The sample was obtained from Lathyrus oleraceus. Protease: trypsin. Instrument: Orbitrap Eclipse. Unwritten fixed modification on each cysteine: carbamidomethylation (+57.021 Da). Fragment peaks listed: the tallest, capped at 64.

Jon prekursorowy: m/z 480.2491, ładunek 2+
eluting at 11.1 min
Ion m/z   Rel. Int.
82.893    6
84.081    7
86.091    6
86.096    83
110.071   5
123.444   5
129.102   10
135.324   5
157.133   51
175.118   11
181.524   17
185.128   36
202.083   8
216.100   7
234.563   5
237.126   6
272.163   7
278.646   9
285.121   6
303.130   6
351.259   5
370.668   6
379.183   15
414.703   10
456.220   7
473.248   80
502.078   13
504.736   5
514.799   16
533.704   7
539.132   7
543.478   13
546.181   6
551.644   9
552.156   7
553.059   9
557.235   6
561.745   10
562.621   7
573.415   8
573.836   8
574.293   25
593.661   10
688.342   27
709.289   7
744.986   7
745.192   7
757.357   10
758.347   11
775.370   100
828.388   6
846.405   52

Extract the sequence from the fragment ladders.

The precursor has m/z 480.2491 and charge 2+, which gives a neutral mass of 958.484 Da.

The y ions, taken from the C-terminus, build up from water plus a proton (19.018):
y1 175.118: +156.100 = R
y? 473.248: +298.130 = residues not identified by this step
y? 574.293: +101.045 = T
y? 688.342: +114.049 = N
y? 775.370: +87.028 = S
y? 846.405: +71.035 = A
The whole peptide (MH+) lies 113.09 above the last y ion, matching L/I

For the b series, read from the N-terminus and start from a proton (1.007):
b2 185.128: +184.121 = possibly A + L/I (order not shown)
b3 272.163: +87.035 = S

Sequence with mass gaps: LASNT<gap 298.130>R. Any L could be I.

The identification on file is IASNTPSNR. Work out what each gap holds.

PSN accounts for the 298.130 gap (calc. 298.128).
Calculated mass 958.483 Da; observed 958.484 Da.

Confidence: confident, 99%
Ion assignments: 175.118 [y1] | 473.248 [y4] | 237.126 [y4++] | 574.293 [y5] | 688.342 [y6] | 775.370 [y7] | 846.405 [y8] | 185.128 [b2] | 272.163 [b3] | 456.220 [y4-NH3] | 278.646 [y5-H2O++] | 757.357 [y7-H2O] | 758.347 [y7-NH3] | 379.183 [y7-H2O++] | 828.388 [y8-H2O] | 414.703 [y8-H2O++] | 157.133 [a2] | 202.083 [int. SN] | 216.100 [int. NT] | 285.121 [int. SNT-H2O] | 303.130 [int. SNT] | 86.096 [imm(L/I)]